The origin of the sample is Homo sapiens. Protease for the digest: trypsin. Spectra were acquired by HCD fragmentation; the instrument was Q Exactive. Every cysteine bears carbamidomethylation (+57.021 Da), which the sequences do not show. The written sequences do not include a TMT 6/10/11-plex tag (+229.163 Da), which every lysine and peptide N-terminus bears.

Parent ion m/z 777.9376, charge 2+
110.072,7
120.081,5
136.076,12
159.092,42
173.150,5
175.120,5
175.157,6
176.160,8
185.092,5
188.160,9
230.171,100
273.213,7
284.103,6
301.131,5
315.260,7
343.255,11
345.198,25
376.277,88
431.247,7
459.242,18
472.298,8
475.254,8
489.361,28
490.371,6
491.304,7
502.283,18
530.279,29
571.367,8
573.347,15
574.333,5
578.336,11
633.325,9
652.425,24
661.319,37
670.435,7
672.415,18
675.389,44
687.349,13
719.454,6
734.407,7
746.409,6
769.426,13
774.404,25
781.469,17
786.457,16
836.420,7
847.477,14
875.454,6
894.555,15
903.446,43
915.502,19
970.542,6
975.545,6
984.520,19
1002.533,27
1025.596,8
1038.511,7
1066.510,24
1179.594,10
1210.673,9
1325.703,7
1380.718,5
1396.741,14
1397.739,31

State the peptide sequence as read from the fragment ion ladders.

Taking the precursor at m/z 777.9376 with its charge of 2+, we get a neutral mass of 1553.861 Da.

Starting from water plus a proton (19.018), the y series reads from the C-terminus:
y1 376.277: +357.259 = K(+229.16)
y2 489.361: +113.084 = L/I
y3 652.425: +163.064 = Y
y4 781.469: +129.044 = E
y5 894.555: +113.086 = L/I
y6 1025.596: +131.041 = M
y8 1210.673: +185.077 = a gap that could be A + N, or G + Q
Spacing between the final y ion and MH+: 344.19 = D with the terminal +229.16

b ions, from the N-terminus, starting at a proton (1.007):
b1 345.198: +344.191 = D with the terminal +229.16
b2 459.242: +114.044 = N
b3 530.279: +71.037 = A
b4 661.319: +131.040 = M
b5 774.404: +113.085 = L/I
b6 903.446: +129.042 = E
b7 1066.510: +163.064 = Y
b8 1179.594: +113.084 = L/I
The gap from the last b ion to the whole peptide (MH+, less water) is 357.26, which corresponds to K(+229.16)

The peptide that matches is DNAMLEYLK, with a calculated mass of 1553.853 Da. The steps do not tell L from I, so the letters chosen there are not shown by the ladders.

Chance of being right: 0.99
Explained peaks: Y immonium 136.076 | tag ion 230.171 | b1+ 345.198 | y1+ 376.277 | a2+ 431.247 | b2+ 459.242 | y2+ 489.361 | a3+ 502.283 | b3+ 530.279 | a4+ 633.325 | y3+ 652.425 | b4+ 661.319 | a5+ 746.409 | prec-NH3++ 769.426 | b5+ 774.404 | y4+ 781.469 | a6+ 875.454 | y5+ 894.555 | b6+ 903.446 | y6+ 1025.596 | a7+ 1038.511 | b7+ 1066.510 | b8+ 1179.594 | y8+ 1210.673